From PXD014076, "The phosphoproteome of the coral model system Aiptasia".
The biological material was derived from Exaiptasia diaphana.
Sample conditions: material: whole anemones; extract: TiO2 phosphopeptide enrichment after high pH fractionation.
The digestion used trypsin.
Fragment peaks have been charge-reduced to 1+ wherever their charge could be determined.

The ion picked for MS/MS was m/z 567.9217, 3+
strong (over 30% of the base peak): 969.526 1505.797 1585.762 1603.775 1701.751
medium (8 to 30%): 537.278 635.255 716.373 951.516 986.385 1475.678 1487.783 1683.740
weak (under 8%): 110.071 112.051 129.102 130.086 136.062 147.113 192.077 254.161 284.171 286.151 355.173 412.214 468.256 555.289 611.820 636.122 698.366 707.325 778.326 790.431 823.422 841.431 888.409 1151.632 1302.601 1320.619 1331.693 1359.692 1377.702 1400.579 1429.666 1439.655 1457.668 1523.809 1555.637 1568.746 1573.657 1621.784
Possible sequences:
1. RES(ph)LS(ph)PRPFSTHK, probability 0.99
Modifications: phosphorylation on S3 and phosphorylation on S5; Formula: C67H110N22O26P2; Mass error: -0.2 ppm; Explained intensity: 45%; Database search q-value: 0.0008; Measured neutral mass: 1700.743 Da
Ion assignments:
1701.751  precursor
969.526  y8
635.255  b5-98
951.516  y8-18
716.373  y6
986.385  b7
888.409  b7-98
1457.668  b12-98
1151.632  y10-98
147.113  y1
355.173  b3-98
129.102  y1-18
110.071  Imm-H
698.366  y6-18
286.151  b2
468.256  b4-98
1400.579  b11-18
130.086  y1-17
284.171  y2
1555.637  b12
778.326  b12^2
1320.619  b11-98